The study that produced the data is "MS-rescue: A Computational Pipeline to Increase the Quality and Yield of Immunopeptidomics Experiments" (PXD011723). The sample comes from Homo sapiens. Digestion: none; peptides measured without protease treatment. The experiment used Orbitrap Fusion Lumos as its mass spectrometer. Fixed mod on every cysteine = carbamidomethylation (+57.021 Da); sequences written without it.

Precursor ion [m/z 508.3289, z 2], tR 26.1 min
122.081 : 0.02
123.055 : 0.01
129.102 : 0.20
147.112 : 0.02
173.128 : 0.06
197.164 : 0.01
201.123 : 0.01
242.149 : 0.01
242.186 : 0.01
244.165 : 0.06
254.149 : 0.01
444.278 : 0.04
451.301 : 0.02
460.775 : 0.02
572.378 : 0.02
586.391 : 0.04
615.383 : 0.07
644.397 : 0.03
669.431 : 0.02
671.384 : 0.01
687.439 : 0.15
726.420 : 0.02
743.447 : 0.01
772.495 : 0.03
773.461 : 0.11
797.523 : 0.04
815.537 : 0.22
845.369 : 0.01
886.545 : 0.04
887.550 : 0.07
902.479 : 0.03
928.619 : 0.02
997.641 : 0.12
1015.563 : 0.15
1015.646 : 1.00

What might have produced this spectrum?
SLKTTLKPK (secure)

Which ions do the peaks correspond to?
1015.646 precursor; 815.537 y7; 129.102 y1-H2O; 687.439 y6; 244.165 y2; 173.128 a2; 444.278 internal-LKTT; 586.391 y5; 797.523 y7-H2O; 644.397 b6; 772.495 b7; 669.431 y6-H2O; 928.619 y8; 147.112 y1; 201.123 b2

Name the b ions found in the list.
b2, b6 and b7.

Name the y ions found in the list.
y1, y2, y5, y6, y7 and y8.

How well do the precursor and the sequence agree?
The expected m/z is 508.3291, making the error -0.5 ppm.